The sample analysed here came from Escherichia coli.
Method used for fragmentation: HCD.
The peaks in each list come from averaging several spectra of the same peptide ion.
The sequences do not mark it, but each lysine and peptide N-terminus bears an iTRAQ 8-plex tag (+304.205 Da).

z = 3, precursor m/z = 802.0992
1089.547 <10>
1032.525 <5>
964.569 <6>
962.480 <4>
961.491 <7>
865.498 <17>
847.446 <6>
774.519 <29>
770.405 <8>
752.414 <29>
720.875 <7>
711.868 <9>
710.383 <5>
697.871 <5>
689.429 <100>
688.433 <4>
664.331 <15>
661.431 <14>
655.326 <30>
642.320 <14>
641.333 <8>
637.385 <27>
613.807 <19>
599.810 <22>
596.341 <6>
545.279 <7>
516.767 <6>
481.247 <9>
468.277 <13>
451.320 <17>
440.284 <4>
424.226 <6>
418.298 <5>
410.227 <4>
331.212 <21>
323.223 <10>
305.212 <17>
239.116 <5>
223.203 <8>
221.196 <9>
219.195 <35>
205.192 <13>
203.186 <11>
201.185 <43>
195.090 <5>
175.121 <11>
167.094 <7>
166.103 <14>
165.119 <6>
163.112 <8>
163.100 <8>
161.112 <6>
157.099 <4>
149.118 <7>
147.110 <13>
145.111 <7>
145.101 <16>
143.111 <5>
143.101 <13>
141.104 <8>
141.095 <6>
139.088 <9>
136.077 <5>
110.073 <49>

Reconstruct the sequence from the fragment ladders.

Precursor: m/z 802.0992; charge: 3+; neutral mass: 2403.276 Da.

y ladder, read from the C-terminal end, beginning with water plus a proton (19.018):
y1 451.320: +432.302 = K(+304.21)
y ion 637.385: +186.065 = tentatively W, or A + D, or E + G, order unknown
y ion 752.414: +115.029 = a gap consistent with D
y ion 865.498: +113.084 = L/I
y ion 964.569: +99.071 = V
Last y ion to MH+: 1439.71 = an unread stretch

b series (read from the N-terminus; start 1.007, a proton):
b1 468.277: +467.270 = Y with the terminal +304.21
b2 596.341: +128.064 = Q
b ion 710.383: +114.042 = a gap consistent with N, or G + G
b ion 847.446: +137.063 = H
b ion 961.491: +114.045 = N
b ion 1032.525: +71.034 = A
b ion 1089.547: +57.022 = G

Across the two ladders, b 1089.547 to the complement of y 964.569: 351.17 = an unread stretch

These singly charged ions give only part of the sequence: YQ{114.042}HNAG{351.17}VL{115.029}{186.065}K. I and L are not distinguished.

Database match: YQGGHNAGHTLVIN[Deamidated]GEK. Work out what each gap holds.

GG accounts for the 114.042 gap (calc. 114.043).
HTL accounts for the 351.17 gap (calc. 351.191).
N[Deamidated] accounts for the 115.029 gap (calc. 115.027).
GE accounts for the 186.065 gap (calc. 186.064).
Peptide mass: 2403.276 Da (calculated).

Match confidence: firm
Fragment annotation: 110.073 -> immonium H, 136.077 -> immonium Y, 305.212 -> whole tag, 424.226 -> b5++, 440.284 -> a1, 451.320 -> y1, 468.277 -> b1, 481.247 -> b6++, 516.767 -> b7++, 545.279 -> b8++, 596.341 -> b2, 613.807 -> b9++, 637.385 -> y3, 655.326 -> b10-H2O++, 664.331 -> b10++, 710.383 -> b4, 711.868 -> b11-H2O++, 720.875 -> b11++, 752.414 -> y4, 770.405 -> b12++, 847.446 -> b5, 865.498 -> y5, 961.491 -> b6, 962.480 -> b6 isotope, 964.569 -> y6, 1032.525 -> b7, 1089.547 -> b8